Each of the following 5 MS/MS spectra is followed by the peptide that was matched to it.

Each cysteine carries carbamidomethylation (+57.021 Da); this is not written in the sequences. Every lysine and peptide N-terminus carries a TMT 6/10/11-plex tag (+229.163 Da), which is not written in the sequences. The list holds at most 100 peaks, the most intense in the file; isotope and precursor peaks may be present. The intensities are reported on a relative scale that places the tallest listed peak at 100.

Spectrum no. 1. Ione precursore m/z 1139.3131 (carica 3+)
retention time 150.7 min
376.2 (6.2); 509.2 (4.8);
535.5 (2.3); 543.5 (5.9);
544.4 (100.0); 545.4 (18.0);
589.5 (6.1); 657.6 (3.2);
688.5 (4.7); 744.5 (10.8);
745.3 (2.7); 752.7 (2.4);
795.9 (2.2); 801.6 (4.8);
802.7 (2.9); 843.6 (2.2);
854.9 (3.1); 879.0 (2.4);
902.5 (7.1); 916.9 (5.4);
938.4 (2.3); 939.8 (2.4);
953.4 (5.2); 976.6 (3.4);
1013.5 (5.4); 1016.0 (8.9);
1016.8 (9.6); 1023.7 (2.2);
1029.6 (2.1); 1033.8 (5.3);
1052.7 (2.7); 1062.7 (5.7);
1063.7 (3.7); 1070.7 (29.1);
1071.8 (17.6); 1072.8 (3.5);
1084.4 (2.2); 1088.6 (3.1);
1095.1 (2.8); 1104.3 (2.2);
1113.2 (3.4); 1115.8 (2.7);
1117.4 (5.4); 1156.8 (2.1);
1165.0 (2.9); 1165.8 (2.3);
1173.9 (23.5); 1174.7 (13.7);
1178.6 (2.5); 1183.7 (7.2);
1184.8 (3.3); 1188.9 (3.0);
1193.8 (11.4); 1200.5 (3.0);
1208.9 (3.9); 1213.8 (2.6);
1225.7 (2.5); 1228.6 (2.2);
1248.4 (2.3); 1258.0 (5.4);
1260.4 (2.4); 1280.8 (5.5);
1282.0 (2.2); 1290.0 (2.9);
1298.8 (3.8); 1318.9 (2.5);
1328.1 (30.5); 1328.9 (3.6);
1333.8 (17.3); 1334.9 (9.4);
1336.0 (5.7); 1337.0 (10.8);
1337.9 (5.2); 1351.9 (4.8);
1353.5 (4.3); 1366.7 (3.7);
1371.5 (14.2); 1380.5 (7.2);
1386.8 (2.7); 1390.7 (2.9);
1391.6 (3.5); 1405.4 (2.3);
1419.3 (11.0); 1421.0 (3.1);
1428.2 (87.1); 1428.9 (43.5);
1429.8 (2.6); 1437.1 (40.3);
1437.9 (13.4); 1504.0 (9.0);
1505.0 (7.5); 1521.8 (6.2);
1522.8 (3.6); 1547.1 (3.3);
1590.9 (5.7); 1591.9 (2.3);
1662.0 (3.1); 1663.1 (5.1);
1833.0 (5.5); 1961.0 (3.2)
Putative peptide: FLVVLNFGDVGLSAGLQASDLPASASLPAK
Confidence: high
Lower-ranked matches: nothing close
Modifications: only the fixed ones
Calculated mass: 3414.9168 Da
Error: +0.2 ppm
Explained intensity: 63%
Fragment assignments: y3 at 544.4, b27-H2O^2 at 1428.2, b27^2 at 1437.1, b25-H2O^2 at 1328.1, y9 at 1070.7, b21^2 at 1173.9, y3 isotope at 545.4, y9 isotope at 1071.8, b10 at 1333.8, b26-H2O^2 at 1371.5, y5 at 744.5, b25^2 at 1337.0, b10 isotope at 1334.9, b12 at 1504.0, b18^2 at 1016.0, b12 isotope at 1505.0, y10 at 1183.7, y7 at 902.5, y1 at 376.2, b3 at 589.5, b13 at 1590.9, b7 at 1062.7, y11-H2O at 1280.8, b5 at 801.6, b4 at 688.5, y11 at 1298.8, b7 isotope at 1063.7, y10 isotope at 1184.8, y4 at 657.6, b14 at 1662.0, b5 isotope at 802.7, y9-H2O at 1052.7, y5 isotope at 745.3, b13 isotope at 1591.9, y11-H2O isotope at 1282.0

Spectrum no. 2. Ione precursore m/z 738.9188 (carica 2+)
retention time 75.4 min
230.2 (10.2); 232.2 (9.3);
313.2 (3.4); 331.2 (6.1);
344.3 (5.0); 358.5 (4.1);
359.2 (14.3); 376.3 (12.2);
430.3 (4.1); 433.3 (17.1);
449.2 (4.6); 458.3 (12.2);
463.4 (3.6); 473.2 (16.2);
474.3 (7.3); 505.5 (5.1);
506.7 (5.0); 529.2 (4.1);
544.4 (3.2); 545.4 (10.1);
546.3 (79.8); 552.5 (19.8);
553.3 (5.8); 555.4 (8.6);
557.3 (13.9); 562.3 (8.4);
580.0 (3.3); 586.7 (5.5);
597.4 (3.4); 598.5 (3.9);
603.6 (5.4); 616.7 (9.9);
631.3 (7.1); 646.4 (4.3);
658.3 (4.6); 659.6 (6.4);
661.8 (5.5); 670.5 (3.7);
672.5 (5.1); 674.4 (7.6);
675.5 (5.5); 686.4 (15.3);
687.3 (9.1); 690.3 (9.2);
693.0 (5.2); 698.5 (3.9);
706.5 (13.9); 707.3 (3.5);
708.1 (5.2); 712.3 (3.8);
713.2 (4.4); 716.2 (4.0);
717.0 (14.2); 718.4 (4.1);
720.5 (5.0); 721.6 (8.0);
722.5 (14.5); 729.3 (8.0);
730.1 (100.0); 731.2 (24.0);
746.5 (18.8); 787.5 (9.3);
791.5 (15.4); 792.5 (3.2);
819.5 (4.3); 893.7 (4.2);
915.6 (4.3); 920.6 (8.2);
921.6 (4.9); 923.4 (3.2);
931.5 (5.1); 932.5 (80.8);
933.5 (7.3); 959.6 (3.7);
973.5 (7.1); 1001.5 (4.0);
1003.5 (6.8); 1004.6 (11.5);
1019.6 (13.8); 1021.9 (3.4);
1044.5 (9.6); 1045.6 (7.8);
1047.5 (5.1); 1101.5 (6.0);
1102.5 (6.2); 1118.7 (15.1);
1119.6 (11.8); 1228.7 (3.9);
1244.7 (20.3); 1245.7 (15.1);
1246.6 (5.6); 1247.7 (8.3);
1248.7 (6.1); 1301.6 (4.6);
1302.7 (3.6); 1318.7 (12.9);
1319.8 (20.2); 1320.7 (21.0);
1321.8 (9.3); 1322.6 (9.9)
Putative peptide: EVVETQEGK
Confidence: high
Lower-ranked matches: nothing close
Modifications: only the fixed ones
Calculated mass: 1475.8237 Da
Error: -0.5 ppm
Explained intensity: 32%
Fragment assignments: p-H2O^2 at 730.1, y2 at 433.3, y5 at 791.5, b4 at 686.4, y8 at 1118.7, b1 at 359.2, b3 at 557.3, y7 at 1019.6, b2 at 458.3, y1 at 376.3, y8 isotope at 1119.6, b7 at 1044.5, b5 at 787.5, y4 at 690.3, y3 at 562.3, y6 at 920.6, b7 isotope at 1045.6, a1 at 331.2, b8 at 1101.5, y4-H2O at 672.5, y6 isotope at 921.6, b6 at 915.6, a2 at 430.3, y7-H2O at 1001.5, y5 isotope at 792.5, y3-H2O at 544.4

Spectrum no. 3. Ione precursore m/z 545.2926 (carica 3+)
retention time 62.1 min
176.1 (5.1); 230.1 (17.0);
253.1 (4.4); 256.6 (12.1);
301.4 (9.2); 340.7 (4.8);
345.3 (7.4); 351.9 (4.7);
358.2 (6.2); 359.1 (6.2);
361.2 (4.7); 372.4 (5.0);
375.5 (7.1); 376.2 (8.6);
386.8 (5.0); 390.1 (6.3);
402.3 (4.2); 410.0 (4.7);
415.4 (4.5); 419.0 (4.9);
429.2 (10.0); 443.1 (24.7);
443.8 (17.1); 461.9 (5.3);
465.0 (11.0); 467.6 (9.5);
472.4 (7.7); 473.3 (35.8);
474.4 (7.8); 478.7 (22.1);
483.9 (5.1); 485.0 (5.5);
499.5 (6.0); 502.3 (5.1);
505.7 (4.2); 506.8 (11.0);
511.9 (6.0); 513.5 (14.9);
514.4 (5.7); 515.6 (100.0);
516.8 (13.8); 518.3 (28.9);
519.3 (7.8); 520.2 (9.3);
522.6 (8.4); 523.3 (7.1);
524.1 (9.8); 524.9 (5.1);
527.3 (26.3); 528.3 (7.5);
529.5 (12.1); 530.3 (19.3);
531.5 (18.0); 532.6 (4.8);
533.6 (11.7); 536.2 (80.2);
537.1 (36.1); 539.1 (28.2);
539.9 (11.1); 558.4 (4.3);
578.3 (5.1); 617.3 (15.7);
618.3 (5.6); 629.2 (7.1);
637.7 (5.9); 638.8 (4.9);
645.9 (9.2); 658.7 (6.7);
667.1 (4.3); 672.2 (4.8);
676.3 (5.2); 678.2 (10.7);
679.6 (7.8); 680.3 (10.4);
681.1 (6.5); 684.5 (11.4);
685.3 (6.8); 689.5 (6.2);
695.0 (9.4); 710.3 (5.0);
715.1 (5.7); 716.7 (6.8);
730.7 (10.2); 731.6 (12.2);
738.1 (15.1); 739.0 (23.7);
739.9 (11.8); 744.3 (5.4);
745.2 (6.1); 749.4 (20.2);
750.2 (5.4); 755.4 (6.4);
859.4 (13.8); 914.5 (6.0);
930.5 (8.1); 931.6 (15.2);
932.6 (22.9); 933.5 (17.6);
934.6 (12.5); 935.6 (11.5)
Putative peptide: RSEGLLACGTNAR
Confidence: fairly high
Lower-ranked matches: nothing close
Modifications: only the fixed ones
Calculated mass: 1632.8569 Da
Error: -0.6 ppm
Explained intensity: 16%
Fragment assignments: b2 at 473.3, y5 at 518.3, b7^2 at 478.7, y7 at 749.4, b6^2 at 443.8, y10^2 at 516.8, y6 at 678.2, b12^2 at 730.7, b11^2 at 695.0, b2 isotope at 474.4, y5 isotope at 519.3, y7 isotope at 750.2

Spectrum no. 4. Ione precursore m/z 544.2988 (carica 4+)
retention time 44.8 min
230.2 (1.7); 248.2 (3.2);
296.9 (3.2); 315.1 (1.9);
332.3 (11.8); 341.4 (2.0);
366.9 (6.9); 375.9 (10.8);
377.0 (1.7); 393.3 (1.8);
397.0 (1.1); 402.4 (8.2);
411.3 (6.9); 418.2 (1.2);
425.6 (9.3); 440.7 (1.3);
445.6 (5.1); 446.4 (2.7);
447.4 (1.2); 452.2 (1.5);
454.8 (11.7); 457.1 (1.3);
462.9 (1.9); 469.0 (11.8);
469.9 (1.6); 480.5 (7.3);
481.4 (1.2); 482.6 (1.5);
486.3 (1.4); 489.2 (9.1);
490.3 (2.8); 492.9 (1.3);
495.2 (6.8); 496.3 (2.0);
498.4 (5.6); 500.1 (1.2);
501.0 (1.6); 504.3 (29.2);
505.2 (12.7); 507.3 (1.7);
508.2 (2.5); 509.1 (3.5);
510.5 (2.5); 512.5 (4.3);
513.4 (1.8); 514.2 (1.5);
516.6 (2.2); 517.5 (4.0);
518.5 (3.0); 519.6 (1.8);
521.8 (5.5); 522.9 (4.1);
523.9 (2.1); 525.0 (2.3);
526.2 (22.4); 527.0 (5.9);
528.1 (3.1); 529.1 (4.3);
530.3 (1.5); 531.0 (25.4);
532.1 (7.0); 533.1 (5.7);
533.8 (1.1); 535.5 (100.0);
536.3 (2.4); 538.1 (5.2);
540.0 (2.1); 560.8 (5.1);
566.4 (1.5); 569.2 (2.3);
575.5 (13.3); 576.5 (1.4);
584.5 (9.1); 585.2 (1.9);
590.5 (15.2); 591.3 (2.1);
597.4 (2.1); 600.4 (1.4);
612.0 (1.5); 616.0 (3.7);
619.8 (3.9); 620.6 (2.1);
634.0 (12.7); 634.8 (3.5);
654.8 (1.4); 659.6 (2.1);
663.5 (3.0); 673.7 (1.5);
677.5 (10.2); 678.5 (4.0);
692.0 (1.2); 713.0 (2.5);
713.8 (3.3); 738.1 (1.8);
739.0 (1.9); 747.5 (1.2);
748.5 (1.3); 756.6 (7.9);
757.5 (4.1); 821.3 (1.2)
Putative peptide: HQPASASSTAASPAHPAK
Confidence: high
Lower-ranked matches: nothing close
Modifications: only the fixed ones
Calculated mass: 2173.1646 Da
Error: +0.7 ppm
Explained intensity: 23%
Fragment assignments: y8^2 or y14^3 at 504.3, y3-H2O at 526.2, y10^2 at 590.5, y11^2 at 634.0, b7^2 at 454.8, y1 at 375.9, y12^2 at 677.5, b10^2 at 584.5, b1 at 366.9, y1 isotope at 377.0

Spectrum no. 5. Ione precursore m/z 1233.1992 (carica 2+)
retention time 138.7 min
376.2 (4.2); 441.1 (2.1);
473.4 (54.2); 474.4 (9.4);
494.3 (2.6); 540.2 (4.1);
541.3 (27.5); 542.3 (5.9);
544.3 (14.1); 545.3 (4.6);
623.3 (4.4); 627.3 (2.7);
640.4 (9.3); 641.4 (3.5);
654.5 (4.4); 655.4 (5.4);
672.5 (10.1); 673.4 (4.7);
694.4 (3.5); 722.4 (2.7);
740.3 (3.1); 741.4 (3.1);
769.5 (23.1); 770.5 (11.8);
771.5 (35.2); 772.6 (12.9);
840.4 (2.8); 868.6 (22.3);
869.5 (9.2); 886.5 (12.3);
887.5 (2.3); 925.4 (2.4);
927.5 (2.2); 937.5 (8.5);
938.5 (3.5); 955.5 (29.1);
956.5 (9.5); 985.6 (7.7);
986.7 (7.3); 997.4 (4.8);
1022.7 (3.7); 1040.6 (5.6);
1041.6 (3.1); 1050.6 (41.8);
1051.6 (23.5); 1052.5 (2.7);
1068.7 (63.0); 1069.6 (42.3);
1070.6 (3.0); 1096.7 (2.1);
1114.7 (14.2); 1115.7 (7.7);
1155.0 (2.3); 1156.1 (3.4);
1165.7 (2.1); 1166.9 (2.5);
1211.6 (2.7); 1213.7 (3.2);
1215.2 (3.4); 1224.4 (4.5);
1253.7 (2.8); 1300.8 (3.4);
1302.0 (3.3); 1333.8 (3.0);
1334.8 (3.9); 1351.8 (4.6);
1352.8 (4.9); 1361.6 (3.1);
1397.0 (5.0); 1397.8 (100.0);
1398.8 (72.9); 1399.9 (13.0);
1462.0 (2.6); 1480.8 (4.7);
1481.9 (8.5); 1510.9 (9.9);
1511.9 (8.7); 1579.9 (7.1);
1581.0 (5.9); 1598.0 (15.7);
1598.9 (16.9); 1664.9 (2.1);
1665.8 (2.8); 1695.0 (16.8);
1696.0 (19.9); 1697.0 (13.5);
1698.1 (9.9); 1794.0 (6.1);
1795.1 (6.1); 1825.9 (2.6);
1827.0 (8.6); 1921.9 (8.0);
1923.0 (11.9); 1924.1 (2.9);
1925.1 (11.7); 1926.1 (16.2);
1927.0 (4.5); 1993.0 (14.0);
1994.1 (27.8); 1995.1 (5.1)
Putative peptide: VPDVEVSLPSVEVDVQAPK
Confidence: high
Lower-ranked matches: nothing close
Modifications: only the fixed ones
Calculated mass: 2464.3831 Da
Error: +0.3 ppm
Explained intensity: 82%
Fragment assignments: y11 at 1397.8, y11 isotope at 1398.8, b8 at 1068.7, y2 at 473.4, b8 isotope at 1069.6, b8-H2O at 1050.6, y5 at 771.5, b7 at 955.5, b3 at 541.3, b8-H2O isotope at 1051.6, b5 at 769.5, b6 at 868.6, b14 isotope at 1696.0, y13 isotope at 1598.9, b14 at 1695.0, y16 isotope at 1926.1, y13 at 1598.0, y8 at 1114.7, y3 at 544.3, b17 at 1993.0, y14 at 1697.0, y5 isotope at 772.6, y6 at 886.5, b5 isotope at 770.5, y16 at 1925.1, y4 at 672.5, y12 at 1510.9, y14 isotope at 1698.1, b7 isotope at 956.5, y2 isotope at 474.4, b4 at 640.4, y12 isotope at 1511.9, b7-H2O at 937.5, b16 at 1921.9, y7 at 985.6, y8 isotope at 1115.7, b15 at 1794.0, b15 isotope at 1795.1, b3 isotope at 542.3, a8 at 1040.6, y4-NH3 at 655.4, b11 isotope at 1352.8, b12 at 1480.8, y4 isotope at 673.4, y3 isotope at 545.3, b11 at 1351.8, p-H2O^2 at 1224.4, y4-H2O at 654.5, y1 at 376.2, b4 isotope at 641.4, y10 at 1300.8, y9 at 1213.7, a5 at 741.4, b11-H2O at 1333.8, y6 isotope at 887.5, a7 at 927.5, b9 at 1165.7, y8-H2O at 1096.7

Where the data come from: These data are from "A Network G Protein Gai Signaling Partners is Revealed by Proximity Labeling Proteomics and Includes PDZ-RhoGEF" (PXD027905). The sample comes from Homo sapiens. Proteins were subjected to digestion with trypsin. The measurements used Orbitrap Fusion as the mass spectrometer and CID for fragmentation. The fragment scans are low resolution (about ±0.5 m/z).